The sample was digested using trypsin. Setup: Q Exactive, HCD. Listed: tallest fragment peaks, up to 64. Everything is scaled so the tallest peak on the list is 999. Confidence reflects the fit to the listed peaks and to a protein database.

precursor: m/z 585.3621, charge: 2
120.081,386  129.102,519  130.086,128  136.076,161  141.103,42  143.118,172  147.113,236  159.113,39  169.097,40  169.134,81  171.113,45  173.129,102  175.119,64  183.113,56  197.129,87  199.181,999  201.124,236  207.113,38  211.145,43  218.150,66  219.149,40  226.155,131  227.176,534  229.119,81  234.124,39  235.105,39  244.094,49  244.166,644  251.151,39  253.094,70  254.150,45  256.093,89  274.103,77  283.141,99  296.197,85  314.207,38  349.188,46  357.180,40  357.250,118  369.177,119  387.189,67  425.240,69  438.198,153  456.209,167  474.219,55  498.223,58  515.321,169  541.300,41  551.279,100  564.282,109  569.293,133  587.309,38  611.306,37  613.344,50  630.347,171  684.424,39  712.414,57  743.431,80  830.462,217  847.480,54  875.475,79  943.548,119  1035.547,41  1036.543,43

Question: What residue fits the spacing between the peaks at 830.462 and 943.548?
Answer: The gap equals 113.086 and corresponds to leucine or isoleucine (L/I), which has a residue mass of 113.084.

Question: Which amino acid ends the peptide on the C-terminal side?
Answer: K, that is, lysine.

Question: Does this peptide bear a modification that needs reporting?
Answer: No, there is none to report.

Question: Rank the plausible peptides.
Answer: ILISIDGTLPK
Confidence in the match: firm

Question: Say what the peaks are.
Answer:
m/z 129.102: y1-18
m/z 130.086: y1-17
m/z 147.113: y1
m/z 173.129: IS-28 internal
m/z 183.113: IS-18 internal
m/z 199.181: a2
m/z 201.124: IS internal
m/z 211.145: LP internal
m/z 226.155: y2-18
m/z 227.176: b2
m/z 229.119: ID internal
m/z 244.166: y2
m/z 256.093: DGT-18 internal
m/z 274.103: DGT internal
m/z 296.197: LIS-18 internal
m/z 314.207: LIS internal
m/z 357.250: y3
m/z 387.189: IDGT internal
m/z 515.321: y5
m/z 630.347: y6
m/z 743.431: y7
m/z 830.462: y8
m/z 943.548: y9

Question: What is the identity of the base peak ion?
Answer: m/z 199.181 represents a2, namely the first 2 residues (IL), charge 1+, minus CO.

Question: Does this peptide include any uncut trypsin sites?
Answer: None present.

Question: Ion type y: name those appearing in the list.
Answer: y1, y2, y3, y5, y6, y7, y8 and y9.